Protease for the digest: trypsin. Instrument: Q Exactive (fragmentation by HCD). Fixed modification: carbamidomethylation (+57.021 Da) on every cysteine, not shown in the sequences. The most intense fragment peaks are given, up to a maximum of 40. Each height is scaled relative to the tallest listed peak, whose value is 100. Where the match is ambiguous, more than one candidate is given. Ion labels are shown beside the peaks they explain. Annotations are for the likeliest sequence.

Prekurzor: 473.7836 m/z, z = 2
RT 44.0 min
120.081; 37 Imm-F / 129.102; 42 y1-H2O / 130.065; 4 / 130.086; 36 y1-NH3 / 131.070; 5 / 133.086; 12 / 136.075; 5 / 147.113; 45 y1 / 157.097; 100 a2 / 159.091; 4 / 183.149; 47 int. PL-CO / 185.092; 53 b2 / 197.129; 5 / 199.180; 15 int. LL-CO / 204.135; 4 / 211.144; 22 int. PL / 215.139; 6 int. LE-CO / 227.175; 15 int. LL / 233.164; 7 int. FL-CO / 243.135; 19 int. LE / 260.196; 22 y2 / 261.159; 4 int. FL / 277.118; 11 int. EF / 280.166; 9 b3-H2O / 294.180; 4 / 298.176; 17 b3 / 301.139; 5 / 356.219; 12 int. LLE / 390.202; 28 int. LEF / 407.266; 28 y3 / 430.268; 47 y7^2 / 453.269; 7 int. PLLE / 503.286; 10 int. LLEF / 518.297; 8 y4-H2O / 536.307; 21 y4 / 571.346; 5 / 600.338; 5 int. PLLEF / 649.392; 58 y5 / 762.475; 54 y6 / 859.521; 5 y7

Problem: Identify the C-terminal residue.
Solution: Lysine, i.e. K.

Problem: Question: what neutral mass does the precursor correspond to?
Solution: The m/z less the proton mass (1.00728), all multiplied by 2, is 945.553 Da.

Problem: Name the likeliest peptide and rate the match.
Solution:
1. SPLLEFLK, almost certain, 99%

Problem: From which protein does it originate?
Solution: AMP deaminase (ampd1, B5DFU7), residues 626 to 633.

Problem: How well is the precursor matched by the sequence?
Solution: With a calculated m/z of 473.7840, the error comes to -0.9 ppm.

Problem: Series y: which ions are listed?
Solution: y1, y2, y3, y4, y5, y6 and y7.